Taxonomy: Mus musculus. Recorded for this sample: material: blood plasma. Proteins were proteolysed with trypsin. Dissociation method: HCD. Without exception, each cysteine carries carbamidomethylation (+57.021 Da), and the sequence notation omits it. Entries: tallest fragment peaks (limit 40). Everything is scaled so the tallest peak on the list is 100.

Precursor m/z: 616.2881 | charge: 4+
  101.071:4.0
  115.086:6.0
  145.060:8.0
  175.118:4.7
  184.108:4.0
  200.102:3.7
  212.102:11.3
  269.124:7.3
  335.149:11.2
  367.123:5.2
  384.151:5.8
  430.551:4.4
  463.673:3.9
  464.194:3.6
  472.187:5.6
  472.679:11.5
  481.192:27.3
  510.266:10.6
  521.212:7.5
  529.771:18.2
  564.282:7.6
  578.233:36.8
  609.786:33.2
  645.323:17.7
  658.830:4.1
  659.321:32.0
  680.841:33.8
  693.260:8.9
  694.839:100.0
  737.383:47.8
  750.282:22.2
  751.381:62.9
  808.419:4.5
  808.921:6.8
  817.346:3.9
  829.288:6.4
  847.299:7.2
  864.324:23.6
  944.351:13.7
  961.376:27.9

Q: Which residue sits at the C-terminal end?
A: Arginine, i.e. R.

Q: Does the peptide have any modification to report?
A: No modifications to list.

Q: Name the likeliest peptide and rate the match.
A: ERFPSLRGDCVALPNGDGGECR [99%]

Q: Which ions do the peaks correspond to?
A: 175.118 = y1, 184.108 = int(PN-CO), 212.102 = int(PN), 269.124 = b2-NH3, 335.149 = y2, 384.151 = int(PNGD), 464.194 = y3, 472.187 = y9-H2O++, 472.679 = y9-NH3++, 481.192 = y9++, 521.212 = y4, 529.771 = b9++, 578.233 = y5, 609.786 = b10++, 659.321 = b11++, 693.260 = y6, 694.839 = b12++, 750.282 = y7, 751.381 = b13++, 847.299 = y8-NH3, 864.324 = y8, 944.351 = y9-NH3, 961.376 = y9

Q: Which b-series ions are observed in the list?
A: b9, b10, b11, b12 and b13.